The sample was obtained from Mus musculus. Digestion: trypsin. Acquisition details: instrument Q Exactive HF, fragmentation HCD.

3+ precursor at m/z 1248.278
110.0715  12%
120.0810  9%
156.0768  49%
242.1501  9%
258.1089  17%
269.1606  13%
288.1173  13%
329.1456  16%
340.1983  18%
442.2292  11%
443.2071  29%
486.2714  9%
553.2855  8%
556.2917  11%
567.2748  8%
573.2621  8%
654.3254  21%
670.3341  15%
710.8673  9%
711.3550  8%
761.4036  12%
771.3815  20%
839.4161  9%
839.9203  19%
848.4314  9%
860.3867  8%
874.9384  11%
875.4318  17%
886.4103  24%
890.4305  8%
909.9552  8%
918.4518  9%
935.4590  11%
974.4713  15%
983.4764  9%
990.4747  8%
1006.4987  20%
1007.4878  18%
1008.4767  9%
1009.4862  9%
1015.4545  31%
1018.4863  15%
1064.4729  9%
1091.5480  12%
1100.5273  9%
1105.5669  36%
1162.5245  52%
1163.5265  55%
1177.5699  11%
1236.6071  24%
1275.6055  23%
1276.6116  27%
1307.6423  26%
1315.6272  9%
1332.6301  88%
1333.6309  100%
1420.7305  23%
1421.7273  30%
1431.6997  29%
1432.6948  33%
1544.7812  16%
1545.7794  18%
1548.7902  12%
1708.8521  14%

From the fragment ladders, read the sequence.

With m/z 1248.278 and charge 3+, the precursor has a neutral mass of 3741.812 Da.

y series, C-terminal residue first, counted from water plus a proton (19.018):
y1 156.0768: +137.0590 = H
y2 269.1606: +113.0838 = L/I
y3 340.1983: +71.0377 = A
y4 443.2071: +103.0088 = C
y5 556.2917: +113.0846 = L/I
y6 670.3341: +114.0424 = N
y7 771.3815: +101.0474 = T
y8 886.4103: +115.0288 = D
y9 1015.4545: +129.0442 = E
y10 1162.5245: +147.0700 = F
y11 1275.6055: +113.0810 = L/I
y12 1332.6301: +57.0246 = G
y13 1431.6997: +99.0696 = V
y14 1544.7812: +113.0815 = L/I
Remainder from the last y ion to MH+: 2198.04 = a stretch that the mass alone does not identify

b ions, from the N-terminus, starting at a proton (1.007):
b 486.2714: +485.2641 = a stretch that the mass alone does not identify
b 761.4036: +275.1322 = perhaps F + Q, or K + M(+15.99) (order unknown)
b 848.4314: +87.0278 = S
b 935.4590: +87.0276 = S
b 1006.4987: +71.0397 = A
b 1105.5669: +99.0682 = V
b 1236.6071: +131.0402 = M
b 1307.6423: +71.0352 = A
b 1420.7305: +113.0882 = L/I
b 1548.7902: +128.0597 = Q

The complement of y 1544.7812 lies 650.26 from b 1548.7902: a stretch that the mass alone does not identify

Reading, N- to C-terminus: {485.2641}{275.1322}SSAVMALQ{650.26}LVGLFEDTNLCALH (unresolved stretches are given as masses). Each L may be isoleucine.

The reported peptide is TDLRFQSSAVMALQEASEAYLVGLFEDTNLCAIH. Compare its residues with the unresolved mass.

- TDLR: calculated 485.260, observed 485.2641
- FQ: calculated 275.127, observed 275.1322
- EASEAY: calculated 650.255, observed 650.26
Whole peptide: calculated 3741.802 Da, measured 3741.812.

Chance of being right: 99%
What each peak is: 110.0715 = H immonium; 120.0810 = F immonium; 156.0768 = y1; 242.1501 = LQ internal; 258.1089 = QE internal; 269.1606 = y2; 288.1173 = EAS internal; 329.1456 = QEA internal; 340.1983 = y3; 442.2292 = ALQE internal; 443.2071 = y4; 486.2714 = b4; 553.2855 = b10(2+); 556.2917 = y5; 654.3254 = b12(2+); 670.3341 = y6; 710.8673 = b13(2+); 761.4036 = b6; 771.3815 = y7; 839.4161 = b15(2+); 839.9203 = b15(2+) isotope; 848.4314 = b7; 874.9384 = b16(2+); 886.4103 = y8; 918.4518 = b17(2+); 935.4590 = b8; 974.4713 = b18-17(2+); 1006.4987 = b9; 1009.4862 = b19-18(2+); 1015.4545 = y9; 1018.4863 = b19(2+); 1105.5669 = b10; 1162.5245 = y10; 1163.5265 = y10 isotope; 1236.6071 = b11; 1275.6055 = y11; 1276.6116 = y11 isotope; 1307.6423 = b12; 1332.6301 = y12; 1333.6309 = y12 isotope; 1420.7305 = b13; 1421.7273 = b13 isotope; 1431.6997 = y13; 1432.6948 = y13 isotope; 1544.7812 = y14; 1545.7794 = y14 isotope; 1548.7902 = b14